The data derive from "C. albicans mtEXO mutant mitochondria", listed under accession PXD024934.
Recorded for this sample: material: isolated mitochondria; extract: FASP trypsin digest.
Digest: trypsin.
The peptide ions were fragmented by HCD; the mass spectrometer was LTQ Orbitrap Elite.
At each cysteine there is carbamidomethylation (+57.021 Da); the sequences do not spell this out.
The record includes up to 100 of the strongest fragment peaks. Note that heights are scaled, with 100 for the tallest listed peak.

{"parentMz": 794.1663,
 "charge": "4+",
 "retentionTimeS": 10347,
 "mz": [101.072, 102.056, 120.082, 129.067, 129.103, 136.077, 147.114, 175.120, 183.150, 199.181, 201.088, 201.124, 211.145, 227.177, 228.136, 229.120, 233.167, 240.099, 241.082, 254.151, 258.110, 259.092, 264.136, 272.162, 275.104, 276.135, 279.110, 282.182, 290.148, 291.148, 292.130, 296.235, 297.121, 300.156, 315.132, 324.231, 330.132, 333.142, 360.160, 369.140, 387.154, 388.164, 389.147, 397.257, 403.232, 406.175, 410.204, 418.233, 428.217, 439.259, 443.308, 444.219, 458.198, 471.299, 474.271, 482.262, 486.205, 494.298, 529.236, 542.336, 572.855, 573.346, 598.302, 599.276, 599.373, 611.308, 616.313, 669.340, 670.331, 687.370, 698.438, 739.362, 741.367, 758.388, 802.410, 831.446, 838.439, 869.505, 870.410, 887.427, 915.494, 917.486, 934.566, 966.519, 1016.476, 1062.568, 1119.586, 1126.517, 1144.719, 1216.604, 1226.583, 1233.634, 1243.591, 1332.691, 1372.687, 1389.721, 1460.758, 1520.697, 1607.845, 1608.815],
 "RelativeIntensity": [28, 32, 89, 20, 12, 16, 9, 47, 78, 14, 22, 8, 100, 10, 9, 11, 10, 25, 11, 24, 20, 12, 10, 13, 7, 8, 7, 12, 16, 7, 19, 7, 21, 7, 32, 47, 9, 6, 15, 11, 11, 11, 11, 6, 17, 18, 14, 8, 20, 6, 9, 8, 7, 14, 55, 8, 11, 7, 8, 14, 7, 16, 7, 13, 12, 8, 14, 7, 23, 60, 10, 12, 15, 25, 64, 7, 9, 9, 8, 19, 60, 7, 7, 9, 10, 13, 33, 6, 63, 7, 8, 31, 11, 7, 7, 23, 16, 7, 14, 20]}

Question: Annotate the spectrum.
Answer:
y1 +R	175.120
y2 +D	290.148
y3 +L	403.232
y4 +A	474.271
y7 +DNV	802.410
y8 +L	915.494
y9 +F	1062.568
y10 +G	1119.586
y11 +N	1233.634
y12 +V	1332.691
y13 +G	1389.721
y14 +A	1460.758
b2 +QY	292.130
b3 +N	406.175
b5 +PL	616.313
b7 +AA	758.388
b8 +E	887.427
b9 +E	1016.476
b11 +QV	1243.591
y11-NH3	1216.604
y13-NH3	1372.687
b2-NH3	275.104
b3-H2O	388.164
b3-NH3	389.147
b4-NH3	486.205
b5-H2O	598.302
b6-H2O	669.340
b6-NH3	670.331
b7-NH3	741.367
b8-NH3	870.410
b10-H2O	1126.517
b11-NH3	1226.583
a1	101.072
a2	264.136
int. AG	129.067
int. PL-CO	183.150
int. LI-CO	199.181
int. AE	201.088
int. LD-CO	201.124
int. PL	211.145
int. LI	227.177
int. QV	228.136
int. LD	229.120
int. EQ-H2O	240.099
int. EE-H2O	241.082
int. EQ	258.110
int. EE	259.092
int. FAG	276.135
int. PLA	282.182
int. ALD	300.156
int. PLI	324.231
int. AEE	330.132
int. EEQ-H2O	369.140
int. EEQ	387.154
int. PLIF	471.299
int. PLAAE	482.262
int. PLIFA	542.336
int. PLAAEE	611.308
immonium E	102.056
immonium F	120.082
immonium Y	136.077

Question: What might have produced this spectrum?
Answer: {"QYNPLAAEEQVPLIFAGVNGFLDNVALDR": "99%"}

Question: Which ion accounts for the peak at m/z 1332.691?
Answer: What appears at m/z 1332.691 is y12, namely the last 12 residues (VNGFLDNVALDR), charge 1+.

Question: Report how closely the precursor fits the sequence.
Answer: Calc. m/z 794.1621, error +5.3 ppm.

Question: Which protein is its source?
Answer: ATP synthase subunit alpha (ATP1, A0A1D8PDC4), residues 470 to 498.

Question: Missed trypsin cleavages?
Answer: Missed cleavages: none.